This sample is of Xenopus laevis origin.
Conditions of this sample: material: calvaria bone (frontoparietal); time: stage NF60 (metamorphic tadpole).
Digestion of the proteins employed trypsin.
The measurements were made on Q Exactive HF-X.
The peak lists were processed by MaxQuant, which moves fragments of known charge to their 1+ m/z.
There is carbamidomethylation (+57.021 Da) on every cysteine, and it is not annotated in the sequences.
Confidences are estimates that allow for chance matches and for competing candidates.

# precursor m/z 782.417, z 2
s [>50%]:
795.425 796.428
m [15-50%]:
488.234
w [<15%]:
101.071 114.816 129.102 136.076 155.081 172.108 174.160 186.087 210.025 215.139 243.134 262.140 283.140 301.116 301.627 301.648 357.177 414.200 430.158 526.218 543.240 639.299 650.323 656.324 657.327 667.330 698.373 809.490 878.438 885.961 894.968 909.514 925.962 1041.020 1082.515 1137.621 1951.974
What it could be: {"IENADLIPPLPEDK": 0.99}
Modifications: none | Formula: C70H114N16O24 | Calculated monoisotopic mass: 1562.8192 Da | Bond coverage: 8 of 13 | Stretches of unproven order: I1-E2, A4-D5, P9-L10, P11-E12, D13-K14
Marked peaks:
795.425 → y7
488.234 → y4
639.299 → b6-17
543.240 → b5
243.134 → b2
414.200 → internal NADL
215.139 → a2
129.102 → y1-18
357.177 → b3
698.373 → y6
656.324 → b6
262.140 → y2
526.218 → b5-17
430.158 → internal ENAD
301.116 → internal NAD